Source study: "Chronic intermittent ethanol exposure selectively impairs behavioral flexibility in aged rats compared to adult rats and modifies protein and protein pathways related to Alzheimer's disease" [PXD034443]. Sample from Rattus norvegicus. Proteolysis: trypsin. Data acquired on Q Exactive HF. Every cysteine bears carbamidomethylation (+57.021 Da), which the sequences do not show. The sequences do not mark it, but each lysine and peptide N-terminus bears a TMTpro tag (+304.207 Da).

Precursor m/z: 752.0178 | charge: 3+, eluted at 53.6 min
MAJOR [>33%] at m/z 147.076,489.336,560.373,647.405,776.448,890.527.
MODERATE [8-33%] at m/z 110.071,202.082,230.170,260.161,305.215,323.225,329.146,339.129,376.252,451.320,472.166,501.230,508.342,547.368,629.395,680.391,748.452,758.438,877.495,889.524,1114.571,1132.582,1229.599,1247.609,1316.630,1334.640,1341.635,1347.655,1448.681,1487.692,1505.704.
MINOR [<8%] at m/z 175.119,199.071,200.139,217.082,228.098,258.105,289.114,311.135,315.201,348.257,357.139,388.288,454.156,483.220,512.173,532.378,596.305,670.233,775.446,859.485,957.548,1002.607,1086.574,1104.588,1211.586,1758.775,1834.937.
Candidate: ALASETN(-17.03)GTDSNGSNSSNIQ
ID confidence: leaning
Lower-ranked matches: n/a
Measured neutral mass: 2253.032 Da
Explained peaks: y1 = 147.076 | internal TN(-17.03) = 199.071 | internal SN = 202.082 | internal SE = 217.082 | y2 = 260.161 | internal SNS = 289.114 | whole tag = 305.215 | a1 = 348.257 | internal TN(-17.03)GT = 357.139 | b1 = 376.252 | b2 = 489.336 | a3 = 532.378 | b3 = 560.373 | b4-H2O = 629.395 | b4 = 647.405 | a5 = 748.452 | b5-H2O = 758.438 | b5 = 776.448 | b6-H2O = 859.485 | b6 = 877.495 | a9 = 1104.588 | b9-H2O = 1114.571 | b9 = 1132.582 | b10-H2O = 1229.599 | b10 = 1247.609 | b11-H2O = 1316.630 | b11 = 1334.640 | b12 = 1448.681 | b13-H2O = 1487.692 | b13 = 1505.704